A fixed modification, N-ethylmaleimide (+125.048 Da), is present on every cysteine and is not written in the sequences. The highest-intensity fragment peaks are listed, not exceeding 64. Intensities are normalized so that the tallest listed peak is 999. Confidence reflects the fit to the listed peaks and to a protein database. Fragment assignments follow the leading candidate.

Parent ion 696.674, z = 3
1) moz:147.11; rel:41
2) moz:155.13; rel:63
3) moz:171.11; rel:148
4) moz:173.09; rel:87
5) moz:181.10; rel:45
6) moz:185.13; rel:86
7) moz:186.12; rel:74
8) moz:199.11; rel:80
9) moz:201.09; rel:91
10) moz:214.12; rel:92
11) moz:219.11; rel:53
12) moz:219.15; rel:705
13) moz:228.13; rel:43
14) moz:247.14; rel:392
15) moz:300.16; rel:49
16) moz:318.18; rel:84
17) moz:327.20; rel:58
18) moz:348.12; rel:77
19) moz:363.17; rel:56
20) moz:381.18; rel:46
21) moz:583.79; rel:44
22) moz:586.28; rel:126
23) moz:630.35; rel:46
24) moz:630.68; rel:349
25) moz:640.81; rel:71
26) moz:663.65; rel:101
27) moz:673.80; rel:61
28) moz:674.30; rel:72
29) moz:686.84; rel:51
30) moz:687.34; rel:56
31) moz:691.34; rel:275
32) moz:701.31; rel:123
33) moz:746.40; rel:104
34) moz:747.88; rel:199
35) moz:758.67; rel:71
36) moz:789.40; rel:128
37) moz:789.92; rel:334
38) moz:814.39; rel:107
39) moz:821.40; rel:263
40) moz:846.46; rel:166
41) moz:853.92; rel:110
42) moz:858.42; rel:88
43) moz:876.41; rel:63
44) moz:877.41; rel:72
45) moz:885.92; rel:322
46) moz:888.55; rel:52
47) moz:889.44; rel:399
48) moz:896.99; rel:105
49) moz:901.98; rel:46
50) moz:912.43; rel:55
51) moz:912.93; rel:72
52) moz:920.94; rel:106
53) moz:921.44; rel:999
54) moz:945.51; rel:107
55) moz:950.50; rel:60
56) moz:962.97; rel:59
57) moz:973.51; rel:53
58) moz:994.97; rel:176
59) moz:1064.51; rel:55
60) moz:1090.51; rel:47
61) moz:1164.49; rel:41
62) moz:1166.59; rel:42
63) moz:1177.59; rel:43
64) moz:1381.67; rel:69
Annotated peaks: y1 +R[Label:13C(6)15N(4)] (185.13); y5 (586.28); y6 +D (701.31); y7 +L (814.39); y8 +K[Label:13C(6)15N(2)] (950.50); y10 +TD (1166.59); y10++ (583.79); y11++ +N (640.81); y12 +T (1381.67); y12++ (691.34); y13++ +I (747.88); y14++ +M[Oxidation] (821.40); y15++ +E (885.92); y16++ +A (921.44); y17++ +F (994.97); y17+++ (663.65); b2 +VF (247.14); b3 +A (318.18); y14-CH4SO++ (789.40); y15-CH4SO++ (853.92); y15-NH3++ (877.41); y16-CH4SO++ (889.44); y16-H2O++ (912.43); y16-NH3++ (912.93); y17-CH4SO++ (962.97); a2 (219.15); internal-AE-CO (173.09); internal-AE (201.09); internal-FA (219.11); internal-AEM[Oxidation] (348.12)
Best hit: VFAEM[Oxidation]ITNTDK[Label:13C(6)15N(2)]LDNASER[Label:13C(6)15N(4)]
Confidence: 99%
Chemical formula: C74[13C]12H140N18[15N]6O33S; Monoisotopic mass: 2086.9960 Da; Matched intensity: 65%; Bond coverage: 13 of 17; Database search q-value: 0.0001; From protein: Apoptosis inhibitor 5 homolog (cass, Q9V431); Position in protein: 296-313; Species: Drosophila melanogaster; Neutral mass: 2087.000 Da; Residues the ladder does not order: T9-D10, N14-E17

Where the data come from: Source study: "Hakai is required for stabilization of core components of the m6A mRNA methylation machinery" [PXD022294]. Taxon: Drosophila melanogaster. Recorded for this sample: strain: S2R+; material: cells; silac mix: Hakai knockdown (heavy) vs lacZ control knockdown (light), forward. Enzyme: trypsin. The instrument in this experiment was Q Exactive Plus; ions were fragmented by HCD.